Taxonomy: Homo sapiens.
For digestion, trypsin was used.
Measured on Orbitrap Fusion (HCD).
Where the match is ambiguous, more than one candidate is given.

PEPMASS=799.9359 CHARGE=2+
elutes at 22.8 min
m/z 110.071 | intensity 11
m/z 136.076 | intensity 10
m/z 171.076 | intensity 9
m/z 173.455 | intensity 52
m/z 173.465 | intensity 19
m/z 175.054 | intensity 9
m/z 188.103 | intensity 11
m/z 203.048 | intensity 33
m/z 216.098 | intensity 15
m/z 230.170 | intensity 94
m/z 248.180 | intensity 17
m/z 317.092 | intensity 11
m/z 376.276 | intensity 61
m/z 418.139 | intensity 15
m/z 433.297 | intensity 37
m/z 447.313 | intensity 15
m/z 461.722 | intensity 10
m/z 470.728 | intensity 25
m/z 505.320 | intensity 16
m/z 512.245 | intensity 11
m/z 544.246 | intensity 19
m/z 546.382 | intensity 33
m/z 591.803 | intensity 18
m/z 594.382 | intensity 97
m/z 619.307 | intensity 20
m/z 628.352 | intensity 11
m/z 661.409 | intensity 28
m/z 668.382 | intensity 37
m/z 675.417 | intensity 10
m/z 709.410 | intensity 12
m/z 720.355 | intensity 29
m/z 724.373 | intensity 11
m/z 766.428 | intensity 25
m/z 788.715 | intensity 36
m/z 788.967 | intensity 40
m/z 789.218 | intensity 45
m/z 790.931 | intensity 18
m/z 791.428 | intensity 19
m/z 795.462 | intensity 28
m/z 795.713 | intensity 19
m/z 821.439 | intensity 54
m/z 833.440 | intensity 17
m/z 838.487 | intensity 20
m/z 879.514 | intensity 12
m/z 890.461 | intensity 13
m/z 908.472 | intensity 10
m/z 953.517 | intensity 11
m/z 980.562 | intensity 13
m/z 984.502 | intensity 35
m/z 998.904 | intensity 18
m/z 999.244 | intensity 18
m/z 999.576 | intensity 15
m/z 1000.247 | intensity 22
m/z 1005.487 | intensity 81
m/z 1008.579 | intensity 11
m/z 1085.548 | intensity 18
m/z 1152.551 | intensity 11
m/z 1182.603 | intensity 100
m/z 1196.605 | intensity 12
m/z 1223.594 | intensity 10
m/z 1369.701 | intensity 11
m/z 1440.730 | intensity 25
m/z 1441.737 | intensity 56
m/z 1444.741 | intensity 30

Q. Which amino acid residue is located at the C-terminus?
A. K, that is, lysine.

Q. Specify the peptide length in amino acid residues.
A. 11 amino acid residues.

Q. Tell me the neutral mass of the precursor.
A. 1597.857 Da, the result of (m/z minus 1.00728) times 2.

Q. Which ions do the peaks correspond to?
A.
230.170 intact tag
376.276 y1
447.313 y2
594.382 y3
619.307 b4
709.410 y4
720.355 b5
766.428 y5
790.931 precursor-H2O²⁺
791.428 precursor-NH3²⁺
833.440 b6
879.514 y6
890.461 b7
980.562 y7
1005.487 b8
1152.551 b9
1223.594 b10

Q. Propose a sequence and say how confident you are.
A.
#1 (tmt)-GC(cam)TATLGN(deam)FAK(tmt): very high, 99%